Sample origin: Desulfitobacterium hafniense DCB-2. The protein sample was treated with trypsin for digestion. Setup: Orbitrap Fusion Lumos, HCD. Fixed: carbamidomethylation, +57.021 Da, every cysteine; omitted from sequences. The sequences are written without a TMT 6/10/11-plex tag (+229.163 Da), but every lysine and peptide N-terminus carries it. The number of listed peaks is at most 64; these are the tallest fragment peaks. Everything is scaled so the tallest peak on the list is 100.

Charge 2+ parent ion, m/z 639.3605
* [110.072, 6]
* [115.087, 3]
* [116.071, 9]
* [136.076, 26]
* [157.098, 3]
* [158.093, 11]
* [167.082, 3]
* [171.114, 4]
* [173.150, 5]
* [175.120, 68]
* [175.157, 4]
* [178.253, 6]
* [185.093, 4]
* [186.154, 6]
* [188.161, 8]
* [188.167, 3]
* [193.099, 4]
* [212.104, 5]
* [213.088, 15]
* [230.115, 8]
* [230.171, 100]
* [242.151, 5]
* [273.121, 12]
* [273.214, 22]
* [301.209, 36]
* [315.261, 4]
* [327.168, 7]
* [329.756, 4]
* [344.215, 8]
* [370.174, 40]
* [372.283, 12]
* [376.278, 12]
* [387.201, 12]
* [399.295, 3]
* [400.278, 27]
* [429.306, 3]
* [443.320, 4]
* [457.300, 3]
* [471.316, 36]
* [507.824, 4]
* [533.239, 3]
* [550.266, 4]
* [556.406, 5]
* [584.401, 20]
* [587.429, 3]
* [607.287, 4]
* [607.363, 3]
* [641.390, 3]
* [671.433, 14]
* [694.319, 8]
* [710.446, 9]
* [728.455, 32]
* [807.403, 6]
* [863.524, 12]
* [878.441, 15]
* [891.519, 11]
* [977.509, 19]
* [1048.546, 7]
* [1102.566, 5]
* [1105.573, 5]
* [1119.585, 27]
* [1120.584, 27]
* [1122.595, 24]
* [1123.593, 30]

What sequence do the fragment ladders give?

For the precursor at m/z 639.3605 in charge state 2+, the neutral mass is 1276.706 Da.

Series: y; read from: C-terminus; start: water plus a proton (19.018):
y1 175.120: +156.102 = R
y3 387.201: +212.081 = perhaps D + P (order unknown)
y4 550.266: +163.065 = Y
y5 607.287: +57.021 = G
y6 694.319: +87.032 = S
y7 807.403: +113.084 = L/I
y8 878.441: +71.038 = A
y9 977.509: +99.068 = V
End of the y ladder to MH+: 300.20 = A with the terminal +229.16

Series: b; read from: N-terminus; start: a proton (1.007):
b1 301.209: +300.202 = A with the terminal +229.16
b2 400.278: +99.069 = V
b3 471.316: +71.038 = A
b4 584.401: +113.085 = L/I
b5 671.433: +87.032 = S
b6 728.455: +57.022 = G
b7 891.519: +163.064 = Y
Subtracting water and the last b ion from MH+: 368.18 = a gap, not read here

These steps get as far as AVALSGY<212.081>R, leaving the gaps open. L = Leu or Ile.

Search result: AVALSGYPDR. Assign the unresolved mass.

212.081: PD, 212.080 by calculation
Total: 1276.698 Da calculated, 1276.706 Da from the precursor.

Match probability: 0.99
Peak labels: 136.08 = immonium Y, 158.09 = y1-NH3, 171.11 = int. VA, 175.12 = y1, 185.09 = int. PD-CO, 213.09 = int. PD, 230.17 = intact tag, 273.12 = y2-NH3, 273.21 = a1, 301.21 = b1, 370.17 = y3-NH3, 372.28 = a2, 387.20 = y3, 400.28 = b2, 443.32 = a3, 471.32 = b3, 533.24 = y4-NH3, 550.27 = y4, 556.41 = a4, 584.40 = b4, 607.29 = y5, 671.43 = b5, 694.32 = y6, 710.45 = b6-H2O, 728.46 = b6, 807.40 = y7, 863.52 = a7, 878.44 = y8, 891.52 = b7, 977.51 = y9